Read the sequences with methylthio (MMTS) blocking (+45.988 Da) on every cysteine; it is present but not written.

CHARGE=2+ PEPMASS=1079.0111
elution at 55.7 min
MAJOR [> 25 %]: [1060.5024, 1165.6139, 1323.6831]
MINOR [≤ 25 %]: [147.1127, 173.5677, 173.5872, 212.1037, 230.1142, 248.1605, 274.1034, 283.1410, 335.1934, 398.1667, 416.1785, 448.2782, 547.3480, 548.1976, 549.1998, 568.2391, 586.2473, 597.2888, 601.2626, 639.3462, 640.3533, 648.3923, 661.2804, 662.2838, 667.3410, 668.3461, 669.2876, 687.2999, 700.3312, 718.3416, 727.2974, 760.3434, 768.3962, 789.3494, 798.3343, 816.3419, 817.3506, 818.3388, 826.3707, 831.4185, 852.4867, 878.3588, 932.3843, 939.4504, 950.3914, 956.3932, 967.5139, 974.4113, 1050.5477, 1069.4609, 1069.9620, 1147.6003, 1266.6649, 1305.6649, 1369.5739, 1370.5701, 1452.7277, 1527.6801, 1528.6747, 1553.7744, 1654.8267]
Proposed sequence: AASADSTTEGTPTDGFTVLSTK
Confidence in the match: 0.99
Formula: C90H145N23O38 | Calculated monoisotopic mass: 2156.0121 Da | Share of listed intensity explained: 54% | Species: Mus musculus | Observed mass: 2156.008 Da | Residues the ladder does not order: A1-S3, A4-D5, P12-T13, G15-F16
Annotated peaks: 147.1127 is y1+ | 248.1605 is y2+ | 335.1934 is y3+ | 448.2782 is y4+ | 547.3480 is y5+ | 648.3923 is y6+ | 852.4867 is y8+ | 967.5139 is y9+ | 1165.6139 is y11+ | 1266.6649 is y12+ | 1323.6831 is y13+ | 1452.7277 is y14+ | 1553.7744 is y15+ | 1654.8267 is y16+ | 230.1142 is b3+ | 416.1785 is b5+ | 1050.5477 is y10-H2O+ | 1147.6003 is y11-H2O+ | 1305.6649 is y13-H2O+ | 212.1037 is b3-H2O+ | 283.1410 is b4-H2O+ | 398.1667 is b5-H2O+ | 586.2473 is b7-H2O+ | 687.2999 is b8-H2O+ | 816.3419 is b9-H2O+ | 974.4113 is b11-H2O+ | 274.1034 is internal-SAD

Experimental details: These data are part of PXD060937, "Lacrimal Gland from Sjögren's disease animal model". The sample is from Mus musculus. Proteolytic enzyme: trypsin. Spectra were acquired by HCD fragmentation; the instrument was Orbitrap Fusion ETD.